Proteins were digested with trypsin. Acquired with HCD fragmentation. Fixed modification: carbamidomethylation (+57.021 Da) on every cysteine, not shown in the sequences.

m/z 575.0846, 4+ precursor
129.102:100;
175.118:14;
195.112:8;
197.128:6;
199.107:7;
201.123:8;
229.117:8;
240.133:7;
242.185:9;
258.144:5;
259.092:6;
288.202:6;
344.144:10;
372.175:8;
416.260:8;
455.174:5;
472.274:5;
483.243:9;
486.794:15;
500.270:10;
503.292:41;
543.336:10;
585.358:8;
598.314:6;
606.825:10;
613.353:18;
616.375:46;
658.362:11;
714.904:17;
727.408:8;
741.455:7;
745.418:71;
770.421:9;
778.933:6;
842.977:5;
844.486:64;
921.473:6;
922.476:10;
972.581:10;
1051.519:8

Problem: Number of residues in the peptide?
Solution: The peptide has 19 residues.

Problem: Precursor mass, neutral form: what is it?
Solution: Neutral mass = 4 × (m/z − 1.00728) = 2296.309 Da.

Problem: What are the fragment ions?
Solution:
  175.118 y1
  288.202 y2
  416.260 y3
  503.292 y4
  616.375 y5
  745.418 y6
  844.486 y7
  972.581 y8
  486.794 y8 2+
  543.336 y9 2+
  658.362 y11 2+
  714.904 y12 2+
  778.933 y13 2+
  842.977 y14 2+
  258.144 b2
  500.270 b4
  613.353 b5
  606.825 b10 2+
  727.408 b12 2+
  770.421 y13-NH3 2+
  240.133 b2-H2O
  483.243 b4-NH3
  598.314 b10-NH3 2+
  472.274 a4
  585.358 a5
  201.123 int LS
  229.117 int LD
  242.185 int LK
  259.092 int EE
  344.144 int LDD
  372.175 int EEL

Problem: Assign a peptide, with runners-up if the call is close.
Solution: {"KEELLKQLDDLKVELSQLR": 0.99}

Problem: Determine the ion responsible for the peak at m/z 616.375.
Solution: For m/z 616.375, the assignment is y5: the last 5 residues (LSQLR), charge 1+.

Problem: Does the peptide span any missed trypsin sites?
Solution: Cleavage was missed after K1, K6 and K12, for a total of 3.